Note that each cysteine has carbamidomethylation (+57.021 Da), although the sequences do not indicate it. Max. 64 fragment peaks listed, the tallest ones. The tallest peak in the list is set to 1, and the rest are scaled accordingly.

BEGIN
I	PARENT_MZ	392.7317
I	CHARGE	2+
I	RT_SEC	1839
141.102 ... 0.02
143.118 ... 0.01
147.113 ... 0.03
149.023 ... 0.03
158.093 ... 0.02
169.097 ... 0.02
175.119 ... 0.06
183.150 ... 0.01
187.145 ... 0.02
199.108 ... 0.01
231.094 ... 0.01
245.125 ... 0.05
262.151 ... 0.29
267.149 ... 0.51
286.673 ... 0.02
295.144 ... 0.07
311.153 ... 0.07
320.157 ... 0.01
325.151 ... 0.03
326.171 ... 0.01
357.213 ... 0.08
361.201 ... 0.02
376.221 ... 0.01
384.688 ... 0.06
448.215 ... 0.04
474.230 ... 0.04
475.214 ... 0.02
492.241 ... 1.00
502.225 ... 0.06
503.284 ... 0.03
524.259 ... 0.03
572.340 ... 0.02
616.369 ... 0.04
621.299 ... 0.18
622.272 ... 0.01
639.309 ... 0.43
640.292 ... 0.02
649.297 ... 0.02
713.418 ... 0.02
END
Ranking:
1. APLDIQK [highly likely]
Chemical formula: C35H61N9O11
Calculated mass: 783.4491 Da
Mass error: -0.3 ppm
Intensity explained: 7%
Protein: Oxysterol-binding protein (OSBPL6, A0A3Q1LQK8)
Position in protein: 121-127
Protein's organism: Bos taurus
Observed mass: 783.449 Da
Residues whose order the peaks leave open: D4-Q6
What each peak is: 141.102 a2+; 147.113 y1+; 169.097 b2+; 357.213 y6++; 503.284 y4+; 616.369 y5+; 713.418 y6+

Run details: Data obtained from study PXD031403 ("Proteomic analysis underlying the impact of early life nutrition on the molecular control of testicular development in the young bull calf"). The material is from Bos taurus. Experimental condition: material: testes parenchyma. Protease for the digest: trypsin. Instrument: Q Exactive, HCD.